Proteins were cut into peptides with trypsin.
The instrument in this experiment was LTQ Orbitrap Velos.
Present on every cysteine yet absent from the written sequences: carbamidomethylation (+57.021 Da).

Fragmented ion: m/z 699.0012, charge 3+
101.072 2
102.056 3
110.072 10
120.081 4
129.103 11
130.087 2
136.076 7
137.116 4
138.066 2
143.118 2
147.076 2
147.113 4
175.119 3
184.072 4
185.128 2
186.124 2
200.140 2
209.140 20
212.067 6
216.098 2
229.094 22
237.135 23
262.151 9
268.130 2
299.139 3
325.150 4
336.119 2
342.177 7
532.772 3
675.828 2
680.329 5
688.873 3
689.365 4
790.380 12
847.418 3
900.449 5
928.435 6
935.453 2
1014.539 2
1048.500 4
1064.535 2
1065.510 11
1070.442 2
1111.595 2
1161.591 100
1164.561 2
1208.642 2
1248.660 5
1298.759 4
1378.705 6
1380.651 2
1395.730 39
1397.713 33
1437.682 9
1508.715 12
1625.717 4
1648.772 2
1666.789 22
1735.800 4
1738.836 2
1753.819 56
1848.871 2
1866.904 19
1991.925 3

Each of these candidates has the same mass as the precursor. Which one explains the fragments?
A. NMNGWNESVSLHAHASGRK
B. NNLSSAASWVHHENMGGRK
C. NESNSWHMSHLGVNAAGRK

NNLSSAASWVHHENMGGRK, listed as B. Matches (b and y ions) = 2 for A, 13 for B and 2 for C.

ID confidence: near certain
Fragment matches: y16 at 1753.82 | y15 at 1666.79 | b2 at 229.09 | y17 at 1866.90 | y13 at 1508.72 | y14^2 at 790.38 | y1-18 at 129.10 | y9 at 1065.51 | immonium H at 110.07 | y12 at 1437.68 | b3 at 342.18 | b2-17 at 212.07 | y8 at 928.44 | y16-18 at 1735.80 | y1 at 147.11 | b3-17 at 325.15 | immonium E at 102.06 | y15-18 at 1648.77 | y11^2 at 675.83 | y1-17 at 130.09 | y10 at 1164.56